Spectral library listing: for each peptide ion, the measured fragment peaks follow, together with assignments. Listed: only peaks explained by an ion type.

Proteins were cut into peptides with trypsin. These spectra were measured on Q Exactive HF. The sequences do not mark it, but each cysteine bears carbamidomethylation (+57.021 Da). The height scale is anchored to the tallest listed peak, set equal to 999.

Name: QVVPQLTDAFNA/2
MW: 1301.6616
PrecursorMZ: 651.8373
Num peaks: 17
120.081 999 immonium F
187.071 517 y2-NH3
200.139 285 a2
204.098 593 y2
210.124 220 b2-H2O
228.134 413 b2
309.191 259 b3-H2O
327.203 425 b3
334.139 251 y3-NH3
552.312 213 b5
648.373 125 b6-NH3
665.396 191 b6
881.469 228 b8
934.499 166 b9-H2O
935.491 151 b9-NH3
952.508 302 b9
976.471 114 y9
Estimated probability: 0.99

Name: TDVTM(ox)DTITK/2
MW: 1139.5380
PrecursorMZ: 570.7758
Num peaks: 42
129.102 201 y1-H2O
130.086 58 y1-NH3
147.113 116 y1
173.128 84 VT-CO internal
187.108 60 DV-CO internal
189.087 311 a2
199.071 34 b2-H2O
201.123 127 VT internal
215.102 28 DV internal
215.139 21 TI internal
217.082 850 b2
230.150 28 y2-H2O
248.160 230 y2
263.069 35 M(ox)D internal
288.155 40 a3
298.139 44 b3-H2O
316.150 132 b3
361.244 70 y3
364.116 28 TM(ox)D internal
399.187 45 b4-H2O
404.199 21 y7-H2O++
413.204 162 y7++
417.198 43 b4
453.733 90 y8-H2O++
462.291 140 y4
462.739 143 y8++
465.165 73 TM(ox)DT internal
511.246 37 y9-H2O++
546.223 44 b5-H2O
561.767 44 precursor-H2O++
564.230 35 b5
577.318 163 y5
660.352 141 y6-CH4SO
724.353 451 y6
761.402 338 y7-CH4SO
807.390 69 y7-H2O
825.400 999 y7
860.470 237 y8-CH4SO
875.386 30 b8-H2O
924.468 443 y8
975.499 47 y9-CH4SO
1039.490 100 y9
Estimated probability: 0.99

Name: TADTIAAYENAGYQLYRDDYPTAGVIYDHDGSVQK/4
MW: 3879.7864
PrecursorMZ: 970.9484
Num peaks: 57
129.102 642 y1-H2O
136.075 332 immonium Y
145.097 298 a2
147.112 124 y1
173.092 274 b2
187.143 129 TI-CO internal
215.138 105 TI internal
217.081 253 DT internal
258.144 78 y2-NH3
275.170 88 y2
288.118 393 b3
293.112 103 YE internal
327.165 93 PTAG internal
359.155 108 DGSV internal
371.155 578 b4-H2O
389.165 608 b4
401.201 110 ADTI internal
426.233 80 PTAGV internal
474.254 232 a5
484.239 387 b5-H2O
502.247 189 b5
518.292 322 y5
524.737 123 y9++
555.276 245 b6-H2O
573.286 138 b6
581.279 239 y10++
626.312 212 b7-H2O
644.323 98 b7
659.325 156 y12++
694.843 127 y13++
770.377 285 y7
793.890 417 y15++
794.392 454 y15++ 13C
875.426 288 y16++
885.401 237 y8
920.763 95 y24+++
923.924 90 y17-H2O++
936.424 78 b9
944.441 103 y25+++
982.456 90 y26+++
982.793 283 y26+++ 13C
1025.469 250 y27+++
1048.465 453 y9
1079.827 324 y28+++
1103.506 270 y29+++
1121.508 101 b11
1127.184 346 y30+++
1127.517 999 y30+++ 13C
1161.549 480 y10
1270.598 99 y22++
1317.639 363 y12
1380.643 173 y24++
1388.678 124 y13
1416.162 103 y25++
1473.183 120 y26++
1473.682 237 y26++ 13C
1586.775 191 y15
Estimated probability: 0.90

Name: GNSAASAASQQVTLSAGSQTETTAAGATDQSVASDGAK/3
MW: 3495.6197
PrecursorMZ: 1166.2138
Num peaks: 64
129.102 109 y1-H2O
147.112 45 y1
216.097 36 SQ internal
275.170 173 y3
383.166 41 b5-H2O
384.150 49 b5-NH3
390.197 88 y4
401.176 39 b5
470.199 44 b6-H2O
477.229 242 y5
488.209 52 b6
541.236 44 b7-H2O
542.221 57 b7-NH3
548.266 421 y6
559.246 65 b7
612.270 92 b8-H2O
613.254 104 b8-NH3
630.283 92 b8
647.335 87 y7
699.302 33 b9-H2O
700.289 32 b9-NH3
717.316 69 b9
734.366 195 y8
827.354 99 b10-H2O
844.414 33 y9-H2O
845.365 74 b10
862.427 140 y9
955.424 54 b11-H2O
973.428 81 b11
977.452 249 y10
1017.964 45 y22-H2O++
1054.489 71 b12-H2O
1055.477 109 b12-NH3
1062.476 69 y23++
1072.496 161 b12
1078.497 468 y11
1096.998 36 y24-H2O++
1105.994 37 y24++
1106.496 87 y24++ 13C
1149.536 259 y12
1155.536 67 b13-H2O
1156.534 68 b13-H2O 13C
1173.544 60 b13
1188.548 87 y13-H2O
1204.558 43 y26-NH3++
1206.555 999 y13
1259.589 67 y14-H2O
1268.615 97 b14-H2O
1269.612 129 b14-NH3
1277.594 641 y14
1286.628 139 b14
1330.618 34 y15-H2O
1348.629 298 y15
1355.653 50 b15-H2O
1373.660 43 b15
1426.686 43 b16-H2O
1444.696 42 b16
1449.680 132 y16
1501.720 32 b17
1550.725 134 y17
1679.765 36 y18
1680.770 54 y18 13C
1780.814 32 y19
1781.822 44 y19 13C
Estimated probability: 0.99